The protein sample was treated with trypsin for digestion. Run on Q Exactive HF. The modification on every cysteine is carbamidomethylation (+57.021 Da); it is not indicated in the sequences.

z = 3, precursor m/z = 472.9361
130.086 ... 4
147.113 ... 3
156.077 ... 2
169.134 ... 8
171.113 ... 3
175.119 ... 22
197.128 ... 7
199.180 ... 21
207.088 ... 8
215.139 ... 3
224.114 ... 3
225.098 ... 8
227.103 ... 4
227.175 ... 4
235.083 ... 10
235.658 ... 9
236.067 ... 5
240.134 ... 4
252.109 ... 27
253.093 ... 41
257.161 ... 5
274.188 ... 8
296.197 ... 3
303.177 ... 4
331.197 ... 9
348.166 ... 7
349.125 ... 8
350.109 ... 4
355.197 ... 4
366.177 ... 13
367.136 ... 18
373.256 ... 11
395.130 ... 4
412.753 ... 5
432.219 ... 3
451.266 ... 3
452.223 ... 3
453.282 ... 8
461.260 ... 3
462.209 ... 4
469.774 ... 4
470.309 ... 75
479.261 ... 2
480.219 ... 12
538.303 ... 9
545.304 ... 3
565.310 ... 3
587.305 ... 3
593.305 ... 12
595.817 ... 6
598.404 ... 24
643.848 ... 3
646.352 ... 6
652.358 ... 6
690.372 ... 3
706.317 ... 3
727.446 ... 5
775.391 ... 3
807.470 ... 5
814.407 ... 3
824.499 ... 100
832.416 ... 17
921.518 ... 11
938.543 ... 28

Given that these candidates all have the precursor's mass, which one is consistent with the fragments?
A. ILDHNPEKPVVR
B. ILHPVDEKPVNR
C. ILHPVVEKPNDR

Choice A, ILDHNPEKPVVR. The number of matched b and y ions is 18 for A, 4 for B and 4 for C.

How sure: 0.99
Assignments:
824.50: y7
470.31: y4
253.09: int(DH)
938.54: y8
252.11: int(HN)
598.40: y5
175.12: y1
199.18: a2
367.14: int(DHN)
366.18: int(LDH)
480.22: int(LDHN)
593.31: b5
921.52: y8-NH3
373.26: y3
235.66: y4^2
538.30: y9^2
453.28: y4-NH3
274.19: y2
225.10: int(DH-CO)
169.13: int(PV-CO)
197.13: int(PV)
595.82: y10^2
652.36: y11^2
727.45: y6
412.75: y7^2
807.47: y7-NH3
257.16: y2-NH3
469.77: y8^2
355.20: int(PEK)
240.13: b4^2
227.18: b2
227.10: int(PE)
296.20: int(PVV)
451.27: a4
461.26: y8-NH3^2
565.31: a5
224.11: int(HN-CO)
587.31: y10-NH3^2
643.85: y11-NH3^2
479.26: b4